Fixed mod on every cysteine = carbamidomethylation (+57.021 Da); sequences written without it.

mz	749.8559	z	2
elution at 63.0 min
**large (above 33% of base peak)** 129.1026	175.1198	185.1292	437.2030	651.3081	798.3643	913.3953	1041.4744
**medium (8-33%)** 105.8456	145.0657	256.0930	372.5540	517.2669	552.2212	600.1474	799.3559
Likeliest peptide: IAGSEKDFVDMMR
Posterior probability: 0.99
Modifications: none | Elemental formula: C63H103N17O21S2 | Explained intensity: 63% | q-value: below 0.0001 | Observed mass: 1497.697 Da | Residues the ladder does not order: I1-A2, G3-E5
Labelled peaks:
913.3953,y7
437.2030,y3
798.3643,y6
175.1198,y1
1041.4744,y8
185.1292,b2
651.3081,y5
552.2212,y4

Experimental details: Species: Streptococcus pneumoniae TIGR4. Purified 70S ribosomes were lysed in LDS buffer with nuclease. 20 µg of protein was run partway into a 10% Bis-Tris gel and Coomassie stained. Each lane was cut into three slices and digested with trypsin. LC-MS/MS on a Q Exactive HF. Sample conditions: strain: TIGR4; material: purified 70S ribosome; genotype: wild type; extract: in-gel trypsin digest, three gel slices. Proteins were cut into peptides with trypsin. The peptides were measured on Q Exactive HF.